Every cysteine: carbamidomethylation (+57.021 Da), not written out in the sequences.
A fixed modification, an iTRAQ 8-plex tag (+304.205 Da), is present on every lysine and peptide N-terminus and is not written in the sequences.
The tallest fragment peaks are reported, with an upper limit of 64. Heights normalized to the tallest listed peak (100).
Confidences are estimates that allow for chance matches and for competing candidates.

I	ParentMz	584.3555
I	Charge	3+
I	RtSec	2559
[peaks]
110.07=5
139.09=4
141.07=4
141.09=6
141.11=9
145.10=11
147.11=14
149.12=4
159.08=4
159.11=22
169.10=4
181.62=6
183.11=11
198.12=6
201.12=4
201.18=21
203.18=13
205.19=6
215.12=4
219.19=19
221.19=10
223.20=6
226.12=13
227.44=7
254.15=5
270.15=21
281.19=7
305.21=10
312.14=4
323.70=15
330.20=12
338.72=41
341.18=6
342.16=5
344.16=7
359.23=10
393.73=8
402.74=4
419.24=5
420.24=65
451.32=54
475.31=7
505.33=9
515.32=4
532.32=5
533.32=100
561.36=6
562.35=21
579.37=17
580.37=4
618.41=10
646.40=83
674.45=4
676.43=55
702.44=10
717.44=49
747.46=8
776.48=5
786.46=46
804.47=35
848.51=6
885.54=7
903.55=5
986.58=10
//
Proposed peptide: DLLASVTAPQK
Confidence: high, 99%
Mods: only the fixed ones
Mass error: -0.2 ppm
Explained intensity: 72%
Backbone bonds with an ion: 10 of 10
Measured neutral mass: 1750.045 Da
Peak assignments:
mz,ion
141.07,internal-AS-H2O
159.08,internal-AS
169.10,internal-AP
183.11,internal-VT-H2O
198.12,internal-PQ-CO
201.12,internal-VT
226.12,internal-PQ
270.15,internal-TAP
305.21,whole tag
330.20,y3-NH3++
338.72,y3++
420.24,b1
451.32,y1
505.33,a2
533.32,b2
561.36,y2-H2O
562.35,y2-NH3
579.37,y2
618.41,a3
646.40,b3
676.43,y3
717.44,b4
747.46,y4
776.48,a5
786.46,b5-H2O
804.47,b5
848.51,y5
885.54,b6-H2O
903.55,b6
986.58,b7-H2O

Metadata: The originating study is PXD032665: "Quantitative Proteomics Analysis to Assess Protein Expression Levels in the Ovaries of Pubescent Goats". The sample was sourced from Capra hircus. Conditions of this sample: strain: Anhui white goat; material: ovary; itraq mix: prepubertal and pubertal ovaries. For digestion, trypsin was used. Spectra from Q Exactive HF.